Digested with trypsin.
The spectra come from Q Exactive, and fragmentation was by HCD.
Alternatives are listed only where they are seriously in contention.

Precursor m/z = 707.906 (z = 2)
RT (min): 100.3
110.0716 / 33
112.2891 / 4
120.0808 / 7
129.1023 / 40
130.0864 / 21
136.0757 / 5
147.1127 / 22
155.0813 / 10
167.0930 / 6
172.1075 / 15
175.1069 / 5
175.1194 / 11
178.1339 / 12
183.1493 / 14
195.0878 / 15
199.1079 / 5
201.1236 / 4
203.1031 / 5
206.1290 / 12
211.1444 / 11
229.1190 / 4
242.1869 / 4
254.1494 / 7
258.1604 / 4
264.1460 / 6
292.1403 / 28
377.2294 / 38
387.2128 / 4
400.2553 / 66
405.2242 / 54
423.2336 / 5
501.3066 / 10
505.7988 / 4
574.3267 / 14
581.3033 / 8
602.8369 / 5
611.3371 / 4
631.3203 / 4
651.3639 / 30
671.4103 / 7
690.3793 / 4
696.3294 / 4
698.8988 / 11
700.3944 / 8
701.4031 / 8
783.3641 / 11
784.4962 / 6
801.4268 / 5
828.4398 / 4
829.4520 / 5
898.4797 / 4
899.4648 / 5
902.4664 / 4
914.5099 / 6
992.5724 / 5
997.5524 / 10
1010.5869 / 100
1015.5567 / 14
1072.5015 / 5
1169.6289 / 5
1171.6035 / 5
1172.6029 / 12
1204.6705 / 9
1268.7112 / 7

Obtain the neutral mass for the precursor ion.
Neutral mass: 1413.797 Da; formula: (m/z − 1.00728) × 2.

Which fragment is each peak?
y1	147.1127
y4	400.2553
y5	501.3066
y7	671.4103
y8	784.4962
y10	1010.5869
y10²⁺	505.7988
y11²⁺	574.3267
y12	1204.6705
y12²⁺	602.8369
y13²⁺	651.3639
b2	211.1444
b4	405.2242
b6	631.3203
b8	801.4268
b9	914.5099
b10	1015.5567
b12	1169.6289
b13	1268.7112
y1-H2O	129.1023
y1-NH3	130.0864
y10-H2O	992.5724
b4-H2O	387.2128
b10-H2O	997.5524
a2	183.1493
a4	377.2294
precursor-H2O²⁺	698.8988
int PG	155.0813
int GH-CO	167.0930
int GH	195.0878
int TP	199.1079
int PGV	254.1494
int PGH	292.1403
int PELGLT	611.3371
immonium H	110.0716

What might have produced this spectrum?
LPGHPELGLTPGVK - 99%